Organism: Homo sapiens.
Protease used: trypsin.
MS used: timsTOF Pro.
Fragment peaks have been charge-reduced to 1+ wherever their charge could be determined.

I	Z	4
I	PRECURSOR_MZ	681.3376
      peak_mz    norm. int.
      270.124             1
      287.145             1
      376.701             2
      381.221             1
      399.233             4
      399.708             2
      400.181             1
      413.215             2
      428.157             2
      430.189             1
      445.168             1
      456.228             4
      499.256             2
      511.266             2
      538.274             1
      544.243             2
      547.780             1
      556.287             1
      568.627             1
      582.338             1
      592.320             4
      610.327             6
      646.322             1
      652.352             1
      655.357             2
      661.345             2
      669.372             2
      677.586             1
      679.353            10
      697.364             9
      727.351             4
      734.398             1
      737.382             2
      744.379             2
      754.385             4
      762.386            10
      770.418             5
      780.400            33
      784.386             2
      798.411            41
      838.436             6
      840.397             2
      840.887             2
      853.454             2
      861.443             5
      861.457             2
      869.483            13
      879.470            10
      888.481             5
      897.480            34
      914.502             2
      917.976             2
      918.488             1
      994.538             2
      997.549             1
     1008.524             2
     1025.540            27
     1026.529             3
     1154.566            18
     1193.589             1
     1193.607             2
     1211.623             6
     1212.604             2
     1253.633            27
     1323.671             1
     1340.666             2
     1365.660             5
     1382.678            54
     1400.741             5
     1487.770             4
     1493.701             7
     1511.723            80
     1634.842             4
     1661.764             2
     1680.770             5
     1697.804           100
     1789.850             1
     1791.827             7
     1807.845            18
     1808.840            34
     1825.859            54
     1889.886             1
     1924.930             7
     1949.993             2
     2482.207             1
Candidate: EIRPNSTVQWEEVC[+57.0215]RPWVSGHR
Chance of being right: 0.99
Chemical formula: C118H180N38O35S
Intensity explained: 86%
Bonds covered: 13 of 21
Taxon: Homo sapiens
Peak identities: 456.228 [y4+], 838.436 [y7+], 994.538 [y8+], 1154.566 [y9+], 1253.633 [y10+], 1382.678 [y11+], 1511.723 [y12+], 1697.804 [y13+], 1825.859 [y14+], 1924.930 [y15+], 399.233 [b3+], 610.327 [b5+], 697.364 [b6+], 798.411 [b7+], 399.708 [b7++], 897.480 [b8+], 1025.540 [b9+], 1211.623 [b10+], 1340.666 [b11+], 538.274 [y5-NH3+], 1365.660 [y11-NH3+], 1493.701 [y12-H2O+], 1680.770 [y13-NH3+], 840.397 [y13-H2O++], 840.887 [y13-NH3++], 1807.845 [y14-H2O+], 1808.840 [y14-NH3+], 381.221 [b3-H2O+], 592.320 [b5-H2O+], 679.353 [b6-H2O+], 780.400 [b7-H2O+], 879.470 [b8-H2O+], 1008.524 [b9-NH3+], 1193.607 [b10-H2O+], 582.338 [a5+], 669.372 [a6+], 770.418 [a7+], 869.483 [a8+], 997.549 [a9+], 400.181 [int. PNST], 499.256 [int. PNSTV], 544.243 [int. WEEV]